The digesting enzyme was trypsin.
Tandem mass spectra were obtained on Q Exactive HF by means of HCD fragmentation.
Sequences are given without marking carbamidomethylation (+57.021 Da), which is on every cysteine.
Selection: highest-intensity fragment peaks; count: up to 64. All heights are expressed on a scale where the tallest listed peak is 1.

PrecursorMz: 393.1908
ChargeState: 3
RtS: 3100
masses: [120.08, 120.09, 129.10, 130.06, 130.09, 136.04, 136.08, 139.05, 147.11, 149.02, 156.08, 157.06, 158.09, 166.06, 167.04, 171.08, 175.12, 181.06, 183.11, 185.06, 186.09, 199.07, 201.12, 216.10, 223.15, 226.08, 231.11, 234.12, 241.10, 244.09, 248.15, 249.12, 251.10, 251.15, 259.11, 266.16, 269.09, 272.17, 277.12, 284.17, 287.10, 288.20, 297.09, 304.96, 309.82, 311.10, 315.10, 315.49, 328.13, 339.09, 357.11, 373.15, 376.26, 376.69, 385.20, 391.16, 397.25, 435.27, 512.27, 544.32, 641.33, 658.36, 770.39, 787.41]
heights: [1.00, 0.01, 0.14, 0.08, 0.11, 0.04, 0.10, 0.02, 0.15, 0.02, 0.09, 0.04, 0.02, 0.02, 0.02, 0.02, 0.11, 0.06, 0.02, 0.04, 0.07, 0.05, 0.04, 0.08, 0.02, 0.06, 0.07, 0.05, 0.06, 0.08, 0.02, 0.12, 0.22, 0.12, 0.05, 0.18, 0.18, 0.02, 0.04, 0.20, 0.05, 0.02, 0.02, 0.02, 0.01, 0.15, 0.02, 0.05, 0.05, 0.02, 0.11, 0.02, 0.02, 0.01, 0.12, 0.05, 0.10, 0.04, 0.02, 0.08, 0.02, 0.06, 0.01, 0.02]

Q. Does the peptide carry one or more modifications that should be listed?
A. No modification to report.

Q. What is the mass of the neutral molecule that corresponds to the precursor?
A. 1176.551 Da, obtained as 3 × (m/z − 1.00728).

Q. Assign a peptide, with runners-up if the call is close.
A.
#1 NEFENFLHK (confident)

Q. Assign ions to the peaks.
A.
- y1, 147.11
- y2, 284.17
- y3, 397.25
- y4, 544.32
- y5, 658.36
- y6, 787.41
- b2, 244.09
- b3, 391.16
- y1-H2O, 129.10
- y1-NH3, 130.09
- y2-H2O, 266.16
- y5-NH3, 641.33
- y6-NH3, 770.39
- y6-H2O 2+, 385.20
- b2-H2O, 226.08
- b3-H2O, 373.15
- a2, 216.10
- LH-CO internal, 223.15
- EF-CO internal, 249.12
- LH internal, 251.15
- EF-H2O internal, 259.11
- EF internal, 277.12
- immonium F, 120.08

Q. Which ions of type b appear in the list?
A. b2 and b3.

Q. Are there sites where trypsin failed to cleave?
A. None.

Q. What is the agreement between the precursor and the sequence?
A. Compared with the calculated m/z (393.1927), the error amounts to -4.9 ppm.